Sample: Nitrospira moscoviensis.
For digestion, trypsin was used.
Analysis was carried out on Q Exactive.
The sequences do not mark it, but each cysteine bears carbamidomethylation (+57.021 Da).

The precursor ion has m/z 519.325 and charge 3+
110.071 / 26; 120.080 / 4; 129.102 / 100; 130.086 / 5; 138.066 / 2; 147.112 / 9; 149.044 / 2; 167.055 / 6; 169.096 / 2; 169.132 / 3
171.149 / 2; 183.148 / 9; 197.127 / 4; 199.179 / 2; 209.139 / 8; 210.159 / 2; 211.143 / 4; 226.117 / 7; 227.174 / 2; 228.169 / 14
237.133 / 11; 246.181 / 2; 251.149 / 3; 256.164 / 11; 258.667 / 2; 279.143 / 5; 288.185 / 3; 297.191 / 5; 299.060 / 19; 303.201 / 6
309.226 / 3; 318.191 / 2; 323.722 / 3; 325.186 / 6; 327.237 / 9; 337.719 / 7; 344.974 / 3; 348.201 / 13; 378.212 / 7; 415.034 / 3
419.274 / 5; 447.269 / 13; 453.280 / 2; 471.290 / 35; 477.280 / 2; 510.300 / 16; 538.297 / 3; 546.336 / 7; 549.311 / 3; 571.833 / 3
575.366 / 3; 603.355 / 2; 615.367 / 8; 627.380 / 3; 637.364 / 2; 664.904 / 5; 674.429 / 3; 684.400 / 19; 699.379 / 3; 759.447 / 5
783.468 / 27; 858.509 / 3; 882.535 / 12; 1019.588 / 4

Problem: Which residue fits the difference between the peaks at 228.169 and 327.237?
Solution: The spacing comes out at 99.068. That corresponds to valine (V), residue mass 99.068.

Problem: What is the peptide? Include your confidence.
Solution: VKVPIHVVGGVPAGVK (prob. 99%)

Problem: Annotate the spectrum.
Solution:
ion	m/z
immonium H	110.071
y1-H2O	129.102
y1-NH3	130.086
y1	147.112
internal PA	169.096
internal VP-CO	169.132
internal VP	197.127
internal HV-CO	209.139
b2-H2O	210.159
b2-NH3	211.143
internal PAG	226.117
b2	228.169
internal HV	237.133
y2	246.181
internal IH	251.149
internal VVG	256.164
y3	303.201
b3-H2O	309.226
internal GVPA	325.186
b3	327.237
b6^2	337.719
internal PIH	348.201
internal VPIH	447.269
y5	471.290
y11^2	510.300
internal PIHVV	546.336
internal PIHVVG	603.355
y13^2	615.367
y7	627.380
y14^2	664.904
b6	674.429
y8	684.400
y9	783.468
y10	882.535
y11	1019.588